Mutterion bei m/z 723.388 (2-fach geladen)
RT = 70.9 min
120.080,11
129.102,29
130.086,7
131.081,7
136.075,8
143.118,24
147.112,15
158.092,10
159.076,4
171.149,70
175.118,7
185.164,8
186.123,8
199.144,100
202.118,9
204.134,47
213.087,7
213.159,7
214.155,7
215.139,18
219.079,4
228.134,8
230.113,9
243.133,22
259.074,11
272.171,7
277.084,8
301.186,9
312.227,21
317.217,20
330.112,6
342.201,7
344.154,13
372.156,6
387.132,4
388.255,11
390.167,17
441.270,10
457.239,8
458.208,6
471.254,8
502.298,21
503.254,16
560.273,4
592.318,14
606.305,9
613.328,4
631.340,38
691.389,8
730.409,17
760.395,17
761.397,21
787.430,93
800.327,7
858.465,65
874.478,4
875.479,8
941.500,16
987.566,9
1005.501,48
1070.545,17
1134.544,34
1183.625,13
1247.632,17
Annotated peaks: y1 +K 147.11, y2 +G 204.13, y3 +L 317.22, y4 +A 388.26, y5 +N 502.30, y6 +E 631.34, y7 +V 730.41, y8 +G 787.43, y9 +A 858.47, y10 +M[Oxidation] 1005.50, y10²⁺ 503.25, y11 +E 1134.54, y12 +L 1247.63, b2 +VV 199.14, b3 +L 312.23, b4 +E 441.27, y1-H2O 129.10, y1-NH3 130.09, y2-H2O 186.12, y6-H2O 613.33, y10-CH4SO 941.50, y10-CH4SO²⁺ 471.25, y11-CH4SO 1070.55, y12-CH4SO 1183.63, a2 171.15, precursor-CH4SO²⁺ 691.39, int VL-CO 185.16, int VL 213.16, int LE-CO 215.14, int M[Oxidation]A 219.08, int AGV 228.13, int LE 243.13, int EM[Oxidation]-H2O 259.07, int EM[Oxidation] 277.08, int VLE 342.20, int LEM[Oxidation]-H2O 372.16, int LEM[Oxidation] 390.17
Plausible peptides:
* VVLEM[Oxidation]AGVENALGK (confidence 0.99)
PTMs: oxidation on M5 | Molecular formula: C62H108N16O21S | Calculated monoisotopic mass: 1444.7596 Da | Intensity explained: 78% | Neutral mass: 1444.761 Da | Residues whose order the peaks leave open: none

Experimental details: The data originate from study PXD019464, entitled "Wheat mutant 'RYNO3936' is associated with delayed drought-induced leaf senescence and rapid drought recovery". The sample under study is from Triticum aestivum. Leaf TCA/acetone protein extraction, reduction, MMTS alkylation, trypsin digestion, C18 stage-tip cleanup, iTRAQ labelling, LC-MS/MS on Orbitrap Fusion. Conditions of this sample: material: leaf. The peptides come from proteins digested with trypsin. MS instrument: Orbitrap Fusion.